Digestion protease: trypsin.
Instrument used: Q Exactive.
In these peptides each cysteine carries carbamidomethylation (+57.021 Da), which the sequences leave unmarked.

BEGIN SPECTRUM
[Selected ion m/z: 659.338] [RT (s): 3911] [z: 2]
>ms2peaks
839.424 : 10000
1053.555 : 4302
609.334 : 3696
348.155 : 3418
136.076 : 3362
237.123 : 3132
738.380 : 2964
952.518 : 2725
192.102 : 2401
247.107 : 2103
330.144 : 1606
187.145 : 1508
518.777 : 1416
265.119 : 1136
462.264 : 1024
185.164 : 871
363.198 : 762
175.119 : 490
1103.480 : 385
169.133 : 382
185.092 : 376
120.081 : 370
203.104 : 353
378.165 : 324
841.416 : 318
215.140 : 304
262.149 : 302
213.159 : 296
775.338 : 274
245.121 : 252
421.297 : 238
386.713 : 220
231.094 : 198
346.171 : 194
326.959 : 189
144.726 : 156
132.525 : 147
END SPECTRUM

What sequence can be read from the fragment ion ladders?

Precursor m/z 659.338, charge 2+, neutral mass 1316.661 Da.

y series, C-terminal residue first, counted from water plus a proton (19.018):
y1 175.119: +156.101 = R
y2 262.149: +87.030 = S
y3 363.198: +101.049 = T
y4 462.264: +99.066 = V
y5 609.334: +147.070 = F
y6 738.380: +129.046 = E
y7 839.424: +101.044 = T
y8 952.518: +113.094 = L/I
y9 1053.555: +101.037 = T
What remains between the final y ion and the whole peptide (MH+)? 264.11 = a gap consistent with T + Y

What the steps support is {264.11}TLTEFVTSR; they leave the rest open. L stands for leucine or isoleucine, which have the same mass.

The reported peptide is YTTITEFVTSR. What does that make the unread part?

264.11: YT, 264.111 by calculation
Its calculated mass is 1316.661 Da, and the precursor gives 1316.661.

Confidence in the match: 99%
Peaks accounted for:
839.42	y7
1053.56	y9
609.33	y5
348.16	b3-H2O
136.08	immonium Y
237.12	a2
738.38	y6
952.52	y8
247.11	b2-H2O
187.15	internal-TI-CO
518.78	y9-NH3++
265.12	b2
462.26	y4
363.20	y3
175.12	y1
185.09	internal-TT-H2O
120.08	immonium F
203.10	internal-TT
378.17	internal-TEF
215.14	internal-TI
262.15	y2
245.12	y2-NH3
346.17	y3-NH3